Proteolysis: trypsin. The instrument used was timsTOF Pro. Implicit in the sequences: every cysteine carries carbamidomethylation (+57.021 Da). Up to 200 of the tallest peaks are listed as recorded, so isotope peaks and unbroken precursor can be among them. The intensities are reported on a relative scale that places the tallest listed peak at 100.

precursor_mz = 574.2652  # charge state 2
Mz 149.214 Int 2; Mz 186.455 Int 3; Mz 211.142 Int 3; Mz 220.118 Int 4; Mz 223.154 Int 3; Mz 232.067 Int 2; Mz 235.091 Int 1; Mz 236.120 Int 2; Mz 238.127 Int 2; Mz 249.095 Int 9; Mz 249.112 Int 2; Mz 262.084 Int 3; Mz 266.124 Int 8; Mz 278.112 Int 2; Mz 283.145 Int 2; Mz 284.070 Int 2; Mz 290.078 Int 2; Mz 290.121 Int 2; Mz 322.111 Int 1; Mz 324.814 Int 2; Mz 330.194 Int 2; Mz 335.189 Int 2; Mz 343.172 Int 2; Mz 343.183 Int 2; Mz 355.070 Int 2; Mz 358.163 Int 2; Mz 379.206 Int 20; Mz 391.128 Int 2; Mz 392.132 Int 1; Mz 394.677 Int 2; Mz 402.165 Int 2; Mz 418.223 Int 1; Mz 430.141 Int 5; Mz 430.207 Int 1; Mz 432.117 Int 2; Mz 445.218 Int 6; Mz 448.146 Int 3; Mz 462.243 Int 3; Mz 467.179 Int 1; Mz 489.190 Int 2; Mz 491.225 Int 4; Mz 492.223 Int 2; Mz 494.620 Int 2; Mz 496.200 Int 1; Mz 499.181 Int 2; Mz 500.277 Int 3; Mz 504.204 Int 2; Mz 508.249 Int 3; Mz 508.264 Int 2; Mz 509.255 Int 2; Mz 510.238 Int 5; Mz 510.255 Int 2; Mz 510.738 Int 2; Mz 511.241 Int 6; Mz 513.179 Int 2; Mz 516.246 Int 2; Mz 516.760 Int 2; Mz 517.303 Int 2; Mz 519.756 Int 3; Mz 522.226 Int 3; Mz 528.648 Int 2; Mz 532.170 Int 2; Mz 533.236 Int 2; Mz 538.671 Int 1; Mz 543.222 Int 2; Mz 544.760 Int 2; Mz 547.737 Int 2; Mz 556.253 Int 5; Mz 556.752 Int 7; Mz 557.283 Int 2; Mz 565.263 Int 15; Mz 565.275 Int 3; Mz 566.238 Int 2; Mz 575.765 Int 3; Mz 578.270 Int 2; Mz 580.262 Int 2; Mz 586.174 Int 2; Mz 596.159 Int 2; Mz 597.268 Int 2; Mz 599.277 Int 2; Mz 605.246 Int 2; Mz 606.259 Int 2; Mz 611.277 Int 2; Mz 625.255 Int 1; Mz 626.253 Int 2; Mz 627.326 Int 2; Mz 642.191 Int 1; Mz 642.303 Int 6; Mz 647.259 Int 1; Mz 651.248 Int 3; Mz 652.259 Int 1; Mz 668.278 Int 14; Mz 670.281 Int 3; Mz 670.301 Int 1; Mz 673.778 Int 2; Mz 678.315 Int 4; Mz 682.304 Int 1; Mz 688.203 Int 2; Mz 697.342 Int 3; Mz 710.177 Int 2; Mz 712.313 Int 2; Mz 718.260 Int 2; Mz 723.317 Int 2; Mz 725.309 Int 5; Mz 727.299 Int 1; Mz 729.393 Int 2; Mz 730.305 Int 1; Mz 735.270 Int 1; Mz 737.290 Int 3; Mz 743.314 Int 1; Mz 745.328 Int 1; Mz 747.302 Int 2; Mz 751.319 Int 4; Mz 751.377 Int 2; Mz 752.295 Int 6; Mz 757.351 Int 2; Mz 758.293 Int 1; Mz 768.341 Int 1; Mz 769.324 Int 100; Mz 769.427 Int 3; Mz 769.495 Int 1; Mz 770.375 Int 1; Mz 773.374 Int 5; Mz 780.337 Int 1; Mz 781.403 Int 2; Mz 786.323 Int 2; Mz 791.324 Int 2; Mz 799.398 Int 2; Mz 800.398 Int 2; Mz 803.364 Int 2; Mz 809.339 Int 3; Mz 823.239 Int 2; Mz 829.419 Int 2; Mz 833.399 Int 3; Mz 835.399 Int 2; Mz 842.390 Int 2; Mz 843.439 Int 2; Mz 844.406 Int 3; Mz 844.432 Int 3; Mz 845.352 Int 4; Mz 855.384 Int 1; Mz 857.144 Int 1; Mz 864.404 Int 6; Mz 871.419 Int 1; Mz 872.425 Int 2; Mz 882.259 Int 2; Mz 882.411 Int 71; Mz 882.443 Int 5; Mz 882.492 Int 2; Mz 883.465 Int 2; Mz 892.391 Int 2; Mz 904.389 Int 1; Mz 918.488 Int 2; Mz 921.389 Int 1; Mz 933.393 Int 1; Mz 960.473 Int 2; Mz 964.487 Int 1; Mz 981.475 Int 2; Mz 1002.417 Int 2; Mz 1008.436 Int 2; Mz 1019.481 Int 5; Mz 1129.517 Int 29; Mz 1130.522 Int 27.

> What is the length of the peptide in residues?
Length: 9 residues.

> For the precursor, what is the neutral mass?
1146.516 Da. Working: subtract the proton mass 1.00728 from the m/z, then multiply by 2.

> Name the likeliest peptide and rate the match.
{"QHITCEGFR": "99%"}

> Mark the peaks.
| m/z | ion |
|---|---|
| 769.32 | b(6)+ |
| 882.41 | y(7)+ |
| 379.21 | b(3)+ |
| 565.26 | parent-H2O++ |
| 668.28 | y(5)+ |
| 249.10 | b(2)-NH3+ |
| 266.12 | b(2)+ |
| 752.30 | b(6)-NH3+ |
| 864.40 | y(7)-H2O+ |
| 510.24 | y(8)++ |
| 491.23 | y(4)-NH3+ |
| 751.32 | b(6)-H2O+ |
| 448.15 | int. TCEG |
| 508.25 | y(4)+ |
| 262.08 | int. TC |
| 462.24 | b(4)-H2O+ |
| 651.25 | y(5)-NH3+ |
| 510.74 | y(8)++ iso1 |
| 238.13 | a(2)+ |
| 290.08 | int. CE |
| 391.13 | int. TCE |

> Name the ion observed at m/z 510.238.
m/z: 510.238 | Ion: y(8)++ | Description: the last 8 residues (HITCEGFR), charge 2+

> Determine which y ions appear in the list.
y4, y5, y7 and y8.